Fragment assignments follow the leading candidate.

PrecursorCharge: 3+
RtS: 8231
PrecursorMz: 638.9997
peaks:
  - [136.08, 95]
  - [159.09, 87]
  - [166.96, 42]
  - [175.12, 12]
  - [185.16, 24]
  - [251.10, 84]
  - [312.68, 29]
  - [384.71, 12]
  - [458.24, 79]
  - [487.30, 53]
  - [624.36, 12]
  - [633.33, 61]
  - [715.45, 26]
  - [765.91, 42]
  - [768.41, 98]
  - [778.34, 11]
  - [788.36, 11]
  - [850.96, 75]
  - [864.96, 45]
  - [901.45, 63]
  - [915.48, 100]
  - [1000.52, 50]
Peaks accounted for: W immonium at 159.09 | y1 at 175.12 | y5^2 at 312.68 | y7^2 at 384.71 | y8^2 at 458.24 | y4 at 487.30 | y5 at 624.36 | prec-NH3^3 at 633.33 | y7 at 768.41 | b7 at 788.36 | y16^2 at 864.96 | b8 at 901.45 | y8 at 915.48 | b9 at 1000.52
Call: WSGSRVDLVFGSHAQLR (firm, 99%)
Modifications: none
Mass error: -4.6 ppm
Share of listed intensity explained: 64%
Bonds covered: 8 of 16
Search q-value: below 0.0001
Precursor neutral mass: 1913.977 Da
Stretches of unproven order: S2-D7, G11-S12, A14-L16

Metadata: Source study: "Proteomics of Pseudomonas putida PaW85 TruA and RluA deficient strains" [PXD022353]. Sample origin: Pseudomonas putida KT2440. The sample: strain: PaW85 (KT2440 isogenic); material: whole cells; genotype: truA deletion; medium: M9 glucose + casamino acids; time: mid-log phase. Protein digestion was performed with trypsin. Note that the instrument was LTQ Orbitrap XL.